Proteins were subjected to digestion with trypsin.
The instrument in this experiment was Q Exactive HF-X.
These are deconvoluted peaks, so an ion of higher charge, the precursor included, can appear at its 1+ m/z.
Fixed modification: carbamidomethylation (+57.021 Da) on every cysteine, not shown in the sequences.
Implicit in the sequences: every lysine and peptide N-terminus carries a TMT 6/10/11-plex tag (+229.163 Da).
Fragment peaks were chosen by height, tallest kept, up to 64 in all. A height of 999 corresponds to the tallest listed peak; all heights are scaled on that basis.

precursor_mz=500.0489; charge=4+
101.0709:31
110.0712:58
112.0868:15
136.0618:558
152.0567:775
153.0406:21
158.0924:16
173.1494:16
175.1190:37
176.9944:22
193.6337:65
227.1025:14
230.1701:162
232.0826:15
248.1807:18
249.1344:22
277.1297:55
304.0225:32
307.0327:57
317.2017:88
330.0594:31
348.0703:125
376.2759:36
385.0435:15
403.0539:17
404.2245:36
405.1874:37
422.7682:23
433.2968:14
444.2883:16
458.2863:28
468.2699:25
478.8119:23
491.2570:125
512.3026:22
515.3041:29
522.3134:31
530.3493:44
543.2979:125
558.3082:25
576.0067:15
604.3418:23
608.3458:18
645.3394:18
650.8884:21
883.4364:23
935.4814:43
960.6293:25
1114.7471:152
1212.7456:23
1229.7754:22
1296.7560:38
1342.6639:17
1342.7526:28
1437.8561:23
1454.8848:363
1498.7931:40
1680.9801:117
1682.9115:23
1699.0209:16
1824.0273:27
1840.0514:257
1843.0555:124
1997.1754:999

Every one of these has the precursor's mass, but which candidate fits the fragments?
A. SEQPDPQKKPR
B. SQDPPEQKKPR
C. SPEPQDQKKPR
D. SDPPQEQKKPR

C fits best.

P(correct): 99%
Peak annotations:
imm Q 101.0709
imm R-17 112.0868
y1-17 158.0924
y1 175.1190
cleaved tag 230.1701
b1 317.2017
a3 515.3041
b3 543.2979
b9(3+) 576.0067
b6 883.4364
y5 1114.7471
y6-17 1212.7456
y6 1229.7754
y8-17 1437.8561
y8 1454.8848
y10 1680.9801
p 1997.1754